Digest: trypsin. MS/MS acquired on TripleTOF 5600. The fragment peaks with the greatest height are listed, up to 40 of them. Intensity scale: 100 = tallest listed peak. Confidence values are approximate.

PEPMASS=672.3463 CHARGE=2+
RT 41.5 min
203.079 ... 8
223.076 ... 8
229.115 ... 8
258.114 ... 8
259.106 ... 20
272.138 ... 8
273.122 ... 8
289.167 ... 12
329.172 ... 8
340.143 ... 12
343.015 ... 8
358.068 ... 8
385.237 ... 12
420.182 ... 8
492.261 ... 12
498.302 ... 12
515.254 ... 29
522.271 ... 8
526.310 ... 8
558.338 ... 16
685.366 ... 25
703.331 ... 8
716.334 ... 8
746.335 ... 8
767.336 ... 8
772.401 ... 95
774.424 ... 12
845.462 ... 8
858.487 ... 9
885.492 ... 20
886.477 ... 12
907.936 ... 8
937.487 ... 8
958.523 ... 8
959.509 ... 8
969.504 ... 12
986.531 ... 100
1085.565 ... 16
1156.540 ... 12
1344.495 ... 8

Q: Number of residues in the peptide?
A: Number of residues: 13.

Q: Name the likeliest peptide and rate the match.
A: GNSVTISGLPENR 0.99

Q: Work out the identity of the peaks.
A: 259.11 = b3, 272.14 = y2-NH3, 289.17 = y2, 515.25 = y4, 685.37 = y6, 772.40 = y7, 885.49 = y8, 969.50 = y9-NH3, 986.53 = y9

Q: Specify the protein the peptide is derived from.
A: Pentraxin (PTX) domain-containing protein (GSONMT00069475001, A0A060W917), residues 133 to 145; the same sequence is also encoded elsewhere (other genes: 1).